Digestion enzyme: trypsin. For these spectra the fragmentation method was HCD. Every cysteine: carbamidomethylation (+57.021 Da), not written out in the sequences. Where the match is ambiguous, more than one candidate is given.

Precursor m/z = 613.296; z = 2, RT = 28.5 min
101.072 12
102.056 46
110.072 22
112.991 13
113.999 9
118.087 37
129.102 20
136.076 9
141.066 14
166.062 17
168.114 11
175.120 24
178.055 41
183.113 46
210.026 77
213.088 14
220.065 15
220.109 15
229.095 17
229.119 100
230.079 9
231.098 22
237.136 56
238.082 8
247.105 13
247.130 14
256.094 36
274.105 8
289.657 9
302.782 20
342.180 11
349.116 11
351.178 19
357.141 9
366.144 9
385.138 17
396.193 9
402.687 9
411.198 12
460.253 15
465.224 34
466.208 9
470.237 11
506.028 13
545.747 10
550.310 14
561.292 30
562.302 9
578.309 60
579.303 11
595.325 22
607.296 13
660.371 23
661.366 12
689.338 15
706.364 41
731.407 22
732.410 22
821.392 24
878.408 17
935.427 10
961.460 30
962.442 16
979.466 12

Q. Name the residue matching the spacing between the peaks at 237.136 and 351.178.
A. The gap comes to 114.042. The residue that fits is asparagine (N), residue mass 114.043.

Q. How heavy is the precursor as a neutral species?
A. 1224.577 Da, found by subtracting 1.00728 from the m/z and multiplying the difference by 2.

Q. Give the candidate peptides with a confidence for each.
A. VHNNLQDGTEV, secure, 99%

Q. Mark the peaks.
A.
* 101.07 = imm Q
* 102.06 = imm E
* 110.07 = imm H
* 118.09 = y1+
* 229.12 = y2-H2O+
* 237.14 = b2+
* 247.13 = y2+
* 256.09 = internal DGT-H2O
* 274.11 = internal DGT
* 289.66 = b5++
* 342.18 = internal NNL
* 351.18 = b3+
* 402.69 = b7-NH3++
* 411.20 = b7++
* 465.22 = b4+
* 470.24 = internal NNLQ
* 545.75 = b10-H2O++
* 550.31 = a5+
* 578.31 = b5+
* 689.34 = b6-NH3+
* 706.36 = b6+
* 821.39 = b7+
* 878.41 = b8+
* 961.46 = b9-H2O+
* 962.44 = b9-NH3+
* 979.47 = b9+

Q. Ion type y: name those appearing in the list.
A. y1 and y2.

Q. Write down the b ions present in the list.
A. b2, b3, b4, b5, b6, b7, b8 and b9.